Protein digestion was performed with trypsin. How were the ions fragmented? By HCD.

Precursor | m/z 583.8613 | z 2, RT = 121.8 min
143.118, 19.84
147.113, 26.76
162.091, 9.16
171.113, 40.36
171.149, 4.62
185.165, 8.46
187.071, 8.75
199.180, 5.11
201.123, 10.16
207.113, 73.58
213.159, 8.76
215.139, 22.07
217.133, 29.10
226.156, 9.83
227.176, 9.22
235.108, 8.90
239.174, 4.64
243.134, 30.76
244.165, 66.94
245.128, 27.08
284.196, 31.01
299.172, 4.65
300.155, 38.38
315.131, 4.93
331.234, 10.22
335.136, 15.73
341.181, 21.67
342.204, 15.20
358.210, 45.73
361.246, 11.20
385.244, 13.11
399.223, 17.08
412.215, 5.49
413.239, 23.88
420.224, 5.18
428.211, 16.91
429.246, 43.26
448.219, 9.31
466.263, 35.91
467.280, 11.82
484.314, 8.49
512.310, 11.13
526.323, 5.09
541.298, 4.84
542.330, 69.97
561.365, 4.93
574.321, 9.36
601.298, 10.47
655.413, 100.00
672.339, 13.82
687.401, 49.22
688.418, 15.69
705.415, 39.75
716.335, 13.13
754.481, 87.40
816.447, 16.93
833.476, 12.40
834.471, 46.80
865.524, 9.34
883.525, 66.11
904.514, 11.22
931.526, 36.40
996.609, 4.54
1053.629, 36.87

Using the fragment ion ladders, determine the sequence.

In neutral form, the 2+ precursor at m/z 583.8613 has a mass of 1165.708 Da.

y ladder as read from the C-terminus, with water plus a proton (19.018) as the base:
y1 147.113: +128.095 = K
y2 244.165: +97.052 = P
y3 358.210: +114.045 = N
y4 429.246: +71.036 = A
y5 542.330: +113.084 = L/I
y6 655.413: +113.083 = L/I
y7 754.481: +99.068 = V
y8 883.525: +129.044 = E
y9 996.609: +113.084 = L/I
y10 1053.629: +57.020 = G
Last y ion to whole peptide (MH+): 113.09 = L/I

b series from the N-terminal end, starting value H+ (1.007):
b2 171.113: +170.106 = maybe A + V, or G + L/I; order not shown
b3 284.196: +113.083 = L/I
b4 413.239: +129.043 = E
b5 512.310: +99.071 = V

The spectrum is assigned to LGLEVLLANPK, calculated mass 1165.707 Da. The masses do not tell L from I, so that choice is not read from the ladders.

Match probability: 99%
Peak identities: 147.11 = y1 +K, 244.17 = y2 +P, 358.21 = y3 +N, 429.25 = y4 +A, 542.33 = y5 +L, 655.41 = y6 +L, 754.48 = y7 +V, 883.53 = y8 +E, 996.61 = y9 +L, 1053.63 = y10 +G, 171.11 = b2 +LG, 284.20 = b3 +L, 413.24 = b4 +E, 512.31 = b5 +V, 226.16 = y2-H2O, 341.18 = y3-NH3, 412.22 = y4-NH3, 143.12 = a2, 385.24 = a4, 484.31 = a5, 185.17 = int VL-CO, 199.18 = int LL-CO, 213.16 = int VL, 215.14 = int LE-CO, 227.18 = int LL, 243.13 = int LE, 299.17 = int LAN, 300.16 = int GLE, 342.20 = int LEV, 399.22 = int GLEV